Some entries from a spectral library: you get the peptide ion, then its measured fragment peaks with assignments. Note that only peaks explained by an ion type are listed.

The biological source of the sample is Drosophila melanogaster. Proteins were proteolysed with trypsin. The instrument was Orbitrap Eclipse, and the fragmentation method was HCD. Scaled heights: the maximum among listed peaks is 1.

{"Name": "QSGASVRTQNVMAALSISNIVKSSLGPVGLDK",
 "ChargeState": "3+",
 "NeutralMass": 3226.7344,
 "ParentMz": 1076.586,
 "mz": [201.123, 262.140, 315.166, 375.224, 432.245, 506.748, 515.257, 555.787, 556.280, 564.791, 621.307, 621.802, 628.366, 630.311, 656.825, 657.320, 665.830, 685.387, 692.343, 692.840, 701.348, 757.432, 757.889, 792.401, 798.471, 801.407, 813.974, 857.488, 885.503, 954.523, 972.535, 1006.519, 1012.482, 1015.029, 1015.528, 1070.581, 1070.912, 1100.628, 1111.548, 1128.576, 1199.698, 1259.615, 1312.782, 1330.653, 1401.690, 1426.825, 1496.830, 1513.858, 1541.822, 1583.791, 1601.803, 1626.942, 1713.973],
 "i": [0.12, 0.33, 0.15, 0.14, 0.64, 0.11, 0.12, 0.14, 0.20, 0.35, 0.10, 0.16, 0.40, 0.25, 0.27, 0.36, 0.63, 0.73, 0.21, 0.30, 0.67, 0.12, 0.18, 0.45, 0.19, 0.19, 0.10, 0.11, 0.35, 0.14, 0.94, 0.16, 0.14, 0.13, 0.23, 0.15, 0.39, 0.87, 0.16, 0.29, 1.00, 0.31, 0.21, 0.29, 0.40, 0.29, 0.12, 0.74, 0.14, 0.12, 0.19, 0.20, 0.34],
 "ann": ["internal LS", "y2+", "internal ISN", "y3+", "y4+", "b10-NH3++", "b10++", "b11-H2O++", "b11-NH3++", "b11++", "b12-H2O++", "b12-NH3++", "y6+", "b12++", "b13-H2O++", "b13-NH3++", "b13++", "y7+", "b14-H2O++", "b14-NH3++", "b14++", "y15++", "b15++", "b16-H2O++", "y8+", "b16++", "y16++", "y17++", "y9+", "y10-H2O+", "y10+", "b20-NH3++", "b10-NH3+", "b20++", "b20++ iso1", "prec-H2O+++", "prec-NH3+++", "y11+", "b11-NH3+", "b11+", "y12+", "b12+", "y13+", "b13+", "b14+", "y14+", "y15-NH3+", "y15+", "y31-NH3++", "b16-H2O+", "b16+", "y16+", "y17+"]}
Reliability: 0.99

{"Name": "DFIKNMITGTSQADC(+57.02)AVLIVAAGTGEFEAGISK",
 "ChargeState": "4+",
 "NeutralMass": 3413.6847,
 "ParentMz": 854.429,
 "mz": [171.113, 185.165, 213.160, 216.098, 234.145, 235.108, 263.103, 331.143, 347.101, 376.187, 404.251, 446.170, 475.287, 487.269, 595.798, 604.330, 618.324, 704.350, 749.365, 751.397, 845.417, 862.447, 868.391, 877.397, 880.439, 917.925, 926.933, 937.461, 963.494, 974.468, 1020.514, 1038.509, 1077.520, 1095.530, 1103.552, 1104.537, 1148.556, 1166.568, 1219.592, 1237.604, 1449.757],
 "i": [0.11, 0.08, 0.12, 0.10, 0.31, 0.26, 0.24, 0.09, 0.11, 0.10, 0.18, 0.08, 0.30, 0.13, 0.13, 0.13, 0.10, 0.10, 0.27, 0.30, 0.09, 0.40, 0.19, 0.09, 0.20, 0.19, 0.12, 0.59, 0.22, 0.13, 0.11, 0.28, 0.28, 1.00, 0.20, 0.09, 0.21, 0.51, 0.25, 0.45, 0.09],
 "ann": ["internal AV", "internal VL-CO", "internal VL", "internal SQ", "y2+", "a2+", "b2+", "internal C(+57.02)AV", "internal ADC(+57.02)", "b3+", "y4+", "internal DC(+57.02)AV", "y5+", "internal IKNM", "b11-H2O++", "y6+", "b5+", "b13++", "b6+", "y7+", "b7-NH3+", "b7+", "b16-H2O++", "b16++", "y8+", "b17-H2O++", "b17++", "y9+", "b8+", "b18-H2O++", "b9+", "y10+", "y11-H2O+", "y11+", "b10-H2O+", "b10-NH3+", "y12-H2O+", "y12+", "y13-H2O+", "y13+", "y15+"]}
Reliability: 0.99

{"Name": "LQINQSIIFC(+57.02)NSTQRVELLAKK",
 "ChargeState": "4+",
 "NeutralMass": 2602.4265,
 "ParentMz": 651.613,
 "mz": [173.128, 200.139, 201.123, 242.150, 243.109, 275.208, 346.245, 355.234, 356.194, 469.277, 565.306, 572.414, 593.369, 597.335, 636.885, 666.357, 684.367, 693.906, 765.410, 773.922, 779.439, 780.428, 797.451, 838.451, 838.947, 847.455, 895.489, 903.997, 960.539, 1004.055],
 "i": [0.08, 0.13, 0.06, 0.22, 0.06, 0.13, 0.11, 0.08, 0.09, 0.06, 0.05, 0.05, 0.05, 0.09, 0.08, 0.22, 0.23, 0.28, 0.10, 0.58, 0.10, 0.11, 0.17, 0.08, 0.15, 1.00, 0.09, 0.70, 0.12, 0.09],
 "ann": ["internal SI-CO", "internal AK", "internal SI", "b2+", "internal NQ", "y2+", "y3+", "b3+", "internal QIN", "b4+", "y14+++", "y5+", "y10++", "b5+", "y11++", "b6-H2O+", "b6+", "y12++", "y13-NH3++", "y13++", "b7-H2O+", "b7-NH3+", "b7+", "y14-H2O++", "y14-NH3++", "y14++", "y15-NH3++", "y15++", "y16++", "y17++"]}
Reliability: 0.99